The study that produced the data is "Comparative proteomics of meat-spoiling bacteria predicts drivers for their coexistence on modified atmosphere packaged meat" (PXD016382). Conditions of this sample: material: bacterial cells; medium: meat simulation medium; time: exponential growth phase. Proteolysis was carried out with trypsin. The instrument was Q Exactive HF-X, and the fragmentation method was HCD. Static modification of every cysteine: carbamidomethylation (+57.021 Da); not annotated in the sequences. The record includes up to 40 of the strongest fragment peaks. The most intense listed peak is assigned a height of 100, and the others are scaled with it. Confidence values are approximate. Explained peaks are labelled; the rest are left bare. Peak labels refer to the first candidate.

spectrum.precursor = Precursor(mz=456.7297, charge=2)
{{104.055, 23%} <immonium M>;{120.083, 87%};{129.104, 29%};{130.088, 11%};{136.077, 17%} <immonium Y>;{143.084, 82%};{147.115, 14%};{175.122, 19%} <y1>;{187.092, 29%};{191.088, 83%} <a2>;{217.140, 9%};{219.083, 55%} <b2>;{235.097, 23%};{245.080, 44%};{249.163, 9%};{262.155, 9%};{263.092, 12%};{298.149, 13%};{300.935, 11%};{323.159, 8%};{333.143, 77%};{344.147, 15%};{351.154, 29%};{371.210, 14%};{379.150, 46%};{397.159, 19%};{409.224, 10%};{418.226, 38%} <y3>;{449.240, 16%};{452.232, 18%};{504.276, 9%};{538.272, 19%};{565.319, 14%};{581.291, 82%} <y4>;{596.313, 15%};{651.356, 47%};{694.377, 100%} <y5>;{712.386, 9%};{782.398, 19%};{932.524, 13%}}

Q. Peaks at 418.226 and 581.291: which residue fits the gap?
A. Observed difference: 163.065. Matching residue: tyrosine (Y). Residue mass: 163.063.

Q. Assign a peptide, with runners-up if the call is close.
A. SMLYGWR - 98%
Further peaks fit a co-eluting peptide: MMLEFSR (2+), giving y2 262.155 | b2 263.092 | y3 409.224 | y4 538.272 | y5 651.356 | y6 782.398